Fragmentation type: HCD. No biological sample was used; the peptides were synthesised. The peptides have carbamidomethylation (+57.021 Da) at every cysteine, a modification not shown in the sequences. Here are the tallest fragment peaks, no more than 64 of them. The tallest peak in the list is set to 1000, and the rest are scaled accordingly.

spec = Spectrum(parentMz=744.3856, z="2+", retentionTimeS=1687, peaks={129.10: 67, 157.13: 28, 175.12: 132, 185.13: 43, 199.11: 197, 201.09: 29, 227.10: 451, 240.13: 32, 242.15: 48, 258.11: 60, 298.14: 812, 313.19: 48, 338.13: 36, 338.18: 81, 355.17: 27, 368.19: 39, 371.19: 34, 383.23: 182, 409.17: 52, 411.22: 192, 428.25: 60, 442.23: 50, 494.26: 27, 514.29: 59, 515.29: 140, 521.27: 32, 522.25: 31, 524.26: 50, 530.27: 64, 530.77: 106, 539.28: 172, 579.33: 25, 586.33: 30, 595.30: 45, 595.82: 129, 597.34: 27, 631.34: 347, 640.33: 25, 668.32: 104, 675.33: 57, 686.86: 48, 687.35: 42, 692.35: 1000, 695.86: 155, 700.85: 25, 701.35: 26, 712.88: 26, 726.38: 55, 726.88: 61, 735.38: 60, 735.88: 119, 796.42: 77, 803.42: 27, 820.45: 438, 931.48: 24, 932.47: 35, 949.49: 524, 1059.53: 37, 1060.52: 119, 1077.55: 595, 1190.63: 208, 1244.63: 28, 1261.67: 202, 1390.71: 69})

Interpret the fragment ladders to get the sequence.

The neutral mass is 1486.757 Da for the 2+ precursor at m/z 744.3856.

We read the y series from the C-terminus, starting from water plus a proton (19.018):
y1 175.12: +156.10 = R
y2 338.18: +163.06 = Y
y3 524.26: +186.08 = W
y4 595.30: +71.04 = A
y5 692.35: +97.05 = P
y6 820.45: +128.10 = K
y7 949.49: +129.04 = E
y8 1077.55: +128.06 = Q
y9 1190.63: +113.08 = L/I
y10 1261.67: +71.04 = A
y11 1390.71: +129.04 = E
How far from the last y ion to MH+? 97.05 = P

Start at 1.007 (a proton) and follow the b series from the N-terminus:
b2 227.10: +226.09 = tentatively E + P, order unknown
b3 298.14: +71.04 = A
b4 411.22: +113.08 = L/I
b5 539.28: +128.06 = Q
b6 668.32: +129.04 = E
b7 796.42: +128.10 = K

Result: PEALQEKPAWYR, 1486.757 Da (calculated). These steps cannot tell L from I.

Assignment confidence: 0.99
What each peak is: 157.13 (internal AL-CO), 175.12 (y1+), 185.13 (internal AL), 199.11 (a2+), 201.09 (internal EA), 227.10 (b2+), 242.15 (internal LQ), 258.11 (internal QE), 298.14 (b3+), 313.19 (internal ALQ), 338.18 (y2+), 355.17 (internal PAW), 371.19 (internal LQE), 383.23 (a4+), 411.22 (b4+), 442.23 (internal EALQ), 521.27 (b5-H2O+), 522.25 (b5-NH3+), 524.26 (y3+), 530.27 (y8-H2O++), 530.77 (y8-NH3++), 539.28 (b5+), 595.30 (y4+), 595.82 (y9++), 631.34 (y10++), 640.33 (a6+), 668.32 (b6+), 675.33 (y5-NH3+), 686.86 (y11-H2O++), 687.35 (y11-NH3++), 692.35 (y5+), 695.86 (y11++), 735.38 (parent-H2O++), 735.88 (parent-NH3++), 796.42 (b7+), 803.42 (y6-NH3+), 820.45 (y6+), 931.48 (y7-H2O+), 949.49 (y7+), 1059.53 (y8-H2O+), 1060.52 (y8-NH3+), 1077.55 (y8+), 1190.63 (y9+), 1244.63 (y10-NH3+), 1261.67 (y10+), 1390.71 (y11+)